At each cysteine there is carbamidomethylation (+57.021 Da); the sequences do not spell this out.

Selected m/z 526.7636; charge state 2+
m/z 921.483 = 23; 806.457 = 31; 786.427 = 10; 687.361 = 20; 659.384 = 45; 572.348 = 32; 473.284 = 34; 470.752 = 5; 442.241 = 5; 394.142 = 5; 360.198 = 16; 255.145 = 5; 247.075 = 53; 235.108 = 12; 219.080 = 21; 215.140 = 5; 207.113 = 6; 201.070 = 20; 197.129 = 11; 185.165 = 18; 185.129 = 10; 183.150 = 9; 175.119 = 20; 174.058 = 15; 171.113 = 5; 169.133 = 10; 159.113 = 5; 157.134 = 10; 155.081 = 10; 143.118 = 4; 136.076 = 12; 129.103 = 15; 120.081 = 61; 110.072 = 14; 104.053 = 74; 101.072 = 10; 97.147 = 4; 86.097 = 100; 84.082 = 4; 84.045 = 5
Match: MDFSVLNAR
Probability correct: 0.99
Monoisotopic mass: 1051.5121 Da
Precursor error: +0.6 ppm
Share of listed intensity explained: 69%
Bonds covered: 7 of 8
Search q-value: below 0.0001
Measured neutral mass: 1051.513 Da
Ions assigned: 175.119 [y1], 360.198 [y3], 473.284 [y4], 572.348 [y5], 659.384 [y6], 806.457 [y7], 921.483 [y8], 247.075 [b2], 394.142 [b3], 219.080 [a2], 207.113 [FS-CO internal], 235.108 [FS internal], 86.097 [immonium L/I], 104.053 [immonium M], 120.081 [immonium F]

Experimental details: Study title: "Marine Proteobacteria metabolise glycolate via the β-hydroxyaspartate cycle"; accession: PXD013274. Material from Paracoccus denitrificans PD1222 was analysed. Sample conditions: strain: PD1222; material: cells; time: mid-exponential phase; extract: SDS lysate, tryptic peptides (SP3). The digesting enzyme was trypsin. The instrument in this experiment was Q Exactive.